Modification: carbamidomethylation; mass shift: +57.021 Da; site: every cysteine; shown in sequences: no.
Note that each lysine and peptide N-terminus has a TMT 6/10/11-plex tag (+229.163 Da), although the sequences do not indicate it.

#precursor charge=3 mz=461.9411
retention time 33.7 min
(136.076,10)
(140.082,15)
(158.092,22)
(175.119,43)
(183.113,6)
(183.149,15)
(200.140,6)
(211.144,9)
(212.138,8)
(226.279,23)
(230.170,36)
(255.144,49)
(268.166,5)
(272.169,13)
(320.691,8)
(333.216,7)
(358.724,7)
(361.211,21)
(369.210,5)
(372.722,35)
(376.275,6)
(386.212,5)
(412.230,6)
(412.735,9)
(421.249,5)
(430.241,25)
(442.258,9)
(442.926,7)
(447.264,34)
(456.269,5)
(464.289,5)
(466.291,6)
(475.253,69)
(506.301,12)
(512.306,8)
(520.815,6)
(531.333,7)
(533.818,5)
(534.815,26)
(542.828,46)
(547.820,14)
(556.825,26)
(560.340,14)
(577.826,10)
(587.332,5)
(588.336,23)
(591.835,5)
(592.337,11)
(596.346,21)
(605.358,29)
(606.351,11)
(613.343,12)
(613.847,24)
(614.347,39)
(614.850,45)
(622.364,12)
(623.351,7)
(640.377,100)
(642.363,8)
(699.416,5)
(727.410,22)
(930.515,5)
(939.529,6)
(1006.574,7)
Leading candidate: MNLRPLGTPR (confidence 99%)
Mods: only the fixed ones
Elemental formula: C57[13C]4H107N18[15N]O15S
Theoretical neutral mass: 1382.8019 Da
Explained intensity: 59%
Cleavages seen: 9 of 9
Protein: DIS3-like exonuclease 2 (DIS3L2, Q8IYB7)
Measured neutral mass: 1382.801 Da
Explained peaks: 640.377 y(6) | 475.253 b(2) | 255.144 y(2)-NH3 | 175.119 y(1) | 230.170 intact tag | 372.722 b(4)²⁺ | 556.825 b(8)²⁺ | 430.241 y(4) | 588.336 b(3) | 727.410 b(4)-NH3 | 158.092 y(1)-NH3 | 361.211 b(1) | 596.346 b(9)-H2O²⁺ | 183.149 internal PL-CO | 547.820 b(8)-H2O²⁺ | 560.340 a(3) | 272.169 y(2) | 622.364 y(6)-H2O | 506.301 b(7)²⁺ | 412.735 b(5)-NH3²⁺ | 211.144 internal PL | 320.691 y(6)²⁺ | 512.306 y(9)²⁺ | 1006.574 y(9)-NH3 | 623.351 y(6)-NH3 | 333.216 a(1) | 412.230 y(4)-H2O | 369.210 internal PLGT | 268.166 internal PLG | 421.249 b(5)²⁺ | 456.269 parent-NH3³⁺

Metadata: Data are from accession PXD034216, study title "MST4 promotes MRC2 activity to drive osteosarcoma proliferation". Species sampled: Homo sapiens. The sample: strain: SaOS-2; material: osteosarcoma cells; tmt mix: MST4 overexpression and empty vector control, three replicates each. Enzymatic digestion was performed using trypsin. The instrument in this experiment was Orbitrap Fusion; ions were fragmented by HCD.